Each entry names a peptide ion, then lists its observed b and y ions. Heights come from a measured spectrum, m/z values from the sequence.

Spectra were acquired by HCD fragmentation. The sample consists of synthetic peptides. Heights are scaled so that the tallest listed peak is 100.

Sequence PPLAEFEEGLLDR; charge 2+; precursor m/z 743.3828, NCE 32
175.119  48 (y1);
195.113  12 (b2);
290.146  6 (y2);
308.197  20 (b3);
379.234  28 (b4);
403.230  8 (y3);
508.277  20 (b5);
516.314  3 (y4);
573.336  37 (y5);
646.330  2 (y11(2+));
655.345  5 (b6);
694.856  100 (y12(2+));
702.378  30 (y6);
784.388  9 (b7);
831.421  35 (y7);
913.430  8 (b8);
970.452  5 (b9);
978.489  67 (y8);
1083.536  6 (b10);
1107.532  47 (y9);
1178.569  93 (y10);
1196.620  2 (b11);
1291.653  44 (y11);
1311.647  12 (b12);
1388.706  44 (y12)

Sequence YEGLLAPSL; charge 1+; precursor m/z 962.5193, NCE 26
219.134  5 (y2);
293.113  8 (b2);
316.187  94 (y3);
350.135  20 (b3);
387.224  63 (y4);
463.219  24 (b4);
500.308  7 (y5);
576.303  23 (b5);
613.392  1 (y6);
647.340  100 (b6);
670.413  3 (y7);
744.393  4 (b7);
831.425  5 (b8)

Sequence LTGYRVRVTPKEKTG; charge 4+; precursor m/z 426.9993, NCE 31
177.087  7 (y2);
215.139  2 (b2);
305.182  2 (y3);
330.190  1 (y6(2+));
434.225  2 (y4);
473.285  8 (b8(2+));
478.612  1 (y12(3+));
497.619  26 (y13(3+));
510.303  3 (b13(3+));
523.809  3 (b9(2+));
531.302  100 (y14(3+));
636.383  2 (b11(2+));
700.904  1 (b12(2+))